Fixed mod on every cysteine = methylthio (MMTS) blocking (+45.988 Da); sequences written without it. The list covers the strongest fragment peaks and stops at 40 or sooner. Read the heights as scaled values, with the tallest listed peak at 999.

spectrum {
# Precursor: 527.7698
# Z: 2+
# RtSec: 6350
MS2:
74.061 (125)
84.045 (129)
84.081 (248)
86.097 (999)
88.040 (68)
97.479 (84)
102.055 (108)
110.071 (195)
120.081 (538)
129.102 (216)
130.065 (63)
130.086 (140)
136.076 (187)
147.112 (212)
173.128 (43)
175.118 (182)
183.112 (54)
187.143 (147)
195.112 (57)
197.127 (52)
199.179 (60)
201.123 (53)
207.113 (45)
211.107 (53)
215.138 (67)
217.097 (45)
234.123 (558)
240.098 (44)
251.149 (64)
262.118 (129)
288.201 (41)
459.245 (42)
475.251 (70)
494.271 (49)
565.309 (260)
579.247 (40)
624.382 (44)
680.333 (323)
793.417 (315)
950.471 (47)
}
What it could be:
  NFIDATFAR | 0.99
PTMs: none; Chemical formula: C48H71N13O14; Calculated monoisotopic mass: 1053.5243 Da; Precursor error: +0.7 ppm; Bonds covered: 5 of 8; From protein: Nonsense-mediated mRNA decay protein 2 (NMD2, P38798); Protein's organism: Saccharomyces cerevisiae; Precursor neutral mass: 1053.525 Da; Order taken from the database: N1-F2, T6-A8
Ions assigned:
  74.061 immonium T
  86.097 immonium L/I
  88.040 immonium D
  120.081 immonium F
  175.118 y1
  234.123 a2
  262.118 b2
  494.271 y4
  565.309 y5
  680.333 y6
  793.417 y7

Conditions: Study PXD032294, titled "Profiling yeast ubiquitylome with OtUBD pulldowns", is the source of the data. The sample material stems from Saccharomyces cerevisiae. Recorded for this sample: material: whole cell lysate, affinity pulldown eluate; medium: YPD; time: mid-exponential phase. Protease used: trypsin. Data were collected on Q Exactive.